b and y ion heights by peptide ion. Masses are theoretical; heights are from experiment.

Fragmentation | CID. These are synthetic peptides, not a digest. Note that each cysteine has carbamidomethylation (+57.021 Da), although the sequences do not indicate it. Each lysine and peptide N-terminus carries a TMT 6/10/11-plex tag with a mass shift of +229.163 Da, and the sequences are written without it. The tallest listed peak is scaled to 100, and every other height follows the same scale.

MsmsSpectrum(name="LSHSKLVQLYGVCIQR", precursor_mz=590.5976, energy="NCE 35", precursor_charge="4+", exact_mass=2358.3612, moz=[284.176,288.650,303.178,327.692,338.184,366.695,375.578,408.601,416.262,430.286,448.226,451.287,488.982,504.768,506.321,543.336,562.863,567.345,568.798,576.292,595.366,612.397,648.710,675.361,676.427,686.404,729.090,732.382,814.500,843.011,892.545,895.445,1008.530,1136.588], y=[1,2,3,1,7,5,17,23,5,1,8,76,100,3,2,52,53,1,12,21,3,17,3,7,11,2,3,46,8,5,3,15,6,4], annotation=["b3 2+","y4 2+","y2","b4 2+","y5 2+","y6 2+","b6 3+","b7 3+","y3","b2","y7 2+","b8 3+","b9 3+","y8 2+","b5 2+","b10 3+","b6 2+","b3","y9 2+","y4","b12 3+","b7 2+","b13 3+","y5","b8 2+","b14 3+","b15 3+","y6","b10 2+","b11 2+","b12 2+","y7","y8","y9"])

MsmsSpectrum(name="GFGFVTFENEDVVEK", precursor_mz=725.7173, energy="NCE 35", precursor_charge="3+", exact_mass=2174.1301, moz=[376.276,434.260,474.266,491.282,505.318,531.287,595.809,604.387,638.350,669.343,703.455,737.418,769.401,818.482,838.466,842.935,871.446,947.525,985.534,1061.568,1114.577,1190.610,1228.620,1357.663,1472.690], y=[39,3,2,3,100,3,3,92,10,10,16,56,3,21,19,3,2,3,16,2,15,2,2,2,5], annotation=["y1","b2","y6 2+","b3","y2","y7 2+","y8 2+","y3","b4","y9 2+","y4","b5","y11 2+","y5","b6","y12 2+","y13 2+","y6","b7","y7","b8","y8","b9","b10","b11"])

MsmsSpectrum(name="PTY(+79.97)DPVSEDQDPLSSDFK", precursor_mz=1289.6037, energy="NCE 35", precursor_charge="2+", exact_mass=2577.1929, moz=[376.276,428.271,523.344,638.371,671.300,725.403,786.327,812.435,883.380,925.519,954.457,982.448,1022.572,1069.480,1126.496,1137.599,1198.523,1265.657,1313.550,1380.684,1441.609,1509.727,1556.635,1596.759,1766.772,1792.880,1907.907], y=[2,1,26,3,4,4,71,8,1,2,4,16,100,1,1,6,6,13,23,7,5,3,57,12,3,31,2], annotation=["y1","b2","y2","y3","b3","y4","b4","y5","b5","y6","y15 2+","b6","y7","b7","y17 2+","y8","b8","y9","b9","y10","b10","y11","b11","y12","b13","y14","y15"])

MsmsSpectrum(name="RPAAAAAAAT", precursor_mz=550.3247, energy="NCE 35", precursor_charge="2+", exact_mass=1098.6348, moz=[191.103,348.721,384.240,386.271,419.758,455.277,490.796,696.435,767.473,838.510,909.547,980.584], y=[1,1,6,2,27,90,100,2,4,7,9,3], annotation=["y2","b5 2+","b6 2+","b1","b7 2+","b8 2+","b9 2+","b5","b6","b7","b8","b9"])

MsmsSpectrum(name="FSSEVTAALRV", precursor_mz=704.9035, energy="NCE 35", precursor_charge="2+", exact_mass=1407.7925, moz=[377.239,458.309,464.271,473.272,516.788,529.346,551.303,630.393,646.364,680.345,729.462,779.414,858.504,880.461,945.536,951.498,1022.536,1032.568,1135.620], y=[23,8,8,8,4,8,8,19,100,31,19,15,4,12,12,12,23,38,8], annotation=["b1","y4","b2","y9 2+","y10 2+","y5","b3","y6","b10 2+","b4","y7","b5","y8","b6","y9","b7","b8","y10","b9"])

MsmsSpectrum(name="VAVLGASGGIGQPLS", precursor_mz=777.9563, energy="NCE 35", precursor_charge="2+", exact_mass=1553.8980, moz=[316.187,329.239,400.276,444.245,499.344,501.267,612.428,614.351,669.450,671.372,728.394,740.487,815.426,827.519,884.540,886.463,941.562,943.484,1054.646,1056.568,1111.667,1155.637,1226.674,1239.726,1336.779], y=[45,4,69,2,100,14,49,82,98,14,39,43,10,12,12,6,14,14,37,16,6,2,6,80,2], annotation=["y3","b1","b2","y4","b3","y5","b4","y6","b5","y7","y8","b6","y9","b7","b8","y10","b9","y11","b10","y12","b11","y13","y14","b12","b13"])

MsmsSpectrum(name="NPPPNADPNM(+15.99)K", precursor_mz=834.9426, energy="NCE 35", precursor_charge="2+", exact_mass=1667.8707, moz=[344.213,376.276,441.266,566.287,614.813,663.340,734.407,920.471,935.478,1131.567,1228.619,1325.672], y=[37,5,5,5,12,100,100,2,91,5,7,26], annotation=["b1","y1","b2","y8 2+","y9 2+","y10 2+","y4","y6","b7","y8","y9","y10"])

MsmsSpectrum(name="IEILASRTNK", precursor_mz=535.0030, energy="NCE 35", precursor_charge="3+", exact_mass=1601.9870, moz=[188.642,343.254,374.237,376.276,417.753,453.272,472.297,490.319,506.821,509.814,557.345,566.356,585.381,591.366,614.367,630.877,698.465,769.502,856.534,905.537], y=[5,19,5,28,5,12,49,47,47,16,19,91,44,65,37,100,51,33,9,5], annotation=["y1 2+","b1","y4 2+","y1","y5 2+","y6 2+","b2","y2","b7 2+","y7 2+","b8 2+","y8 2+","b3","y3","b9 2+","y9 2+","b4","b5","b6","y6"])

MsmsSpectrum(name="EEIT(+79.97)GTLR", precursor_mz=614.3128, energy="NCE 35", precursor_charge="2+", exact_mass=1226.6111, moz=[175.119,288.203,359.213,389.251,446.272,488.255,601.339,627.286,740.370,782.353,839.375,869.413,940.423,1053.507], y=[4,8,9,3,100,26,8,2,5,3,1,2,4,3], annotation=["y1","y2","b1","y3","y4","b2","b3","y5","y6","b4","b5","y7","b6","b7"])

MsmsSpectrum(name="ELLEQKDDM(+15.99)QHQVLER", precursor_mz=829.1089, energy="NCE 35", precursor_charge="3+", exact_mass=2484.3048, moz=[657.887,714.424,715.401,1056.526,1156.104,1171.552], y=[100,12,100,25,25,12], annotation=["b7 2+","b4","b8 2+","y8","b15 2+","y9"])

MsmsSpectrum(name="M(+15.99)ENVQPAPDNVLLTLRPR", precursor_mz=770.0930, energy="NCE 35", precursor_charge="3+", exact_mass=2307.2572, moz=[755.489,847.418,966.537,1015.508], y=[50,100,50,50], annotation=["y6","b5","y17 2+","b7"])

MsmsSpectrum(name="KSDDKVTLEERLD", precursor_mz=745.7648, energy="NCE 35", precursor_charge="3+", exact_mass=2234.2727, moz=[247.129,395.247,403.230,438.227,452.761,487.761,532.273,587.428,631.390,661.315,666.390,674.460,680.924,723.904,731.448,774.399,781.417,787.990,789.487,824.933,852.511,875.447,904.514,917.032,974.515,995.083,1261.772,1331.773,1446.800], y=[1,8,12,1,14,1,35,11,20,5,64,6,22,100,12,6,2,16,47,6,48,8,47,25,9,16,1,8,3], annotation=["y2","b3 2+","y3","y7 2+","b4 2+","y8 2+","y4","b1","b5 2+","y5","y9 2+","b2","b6 2+","y10 2+","b7 2+","y6","y11 2+","b8 2+","b3","y12 2+","b9 2+","y7","b4","b10 2+","y8","b11 2+","b5","y9","y10"])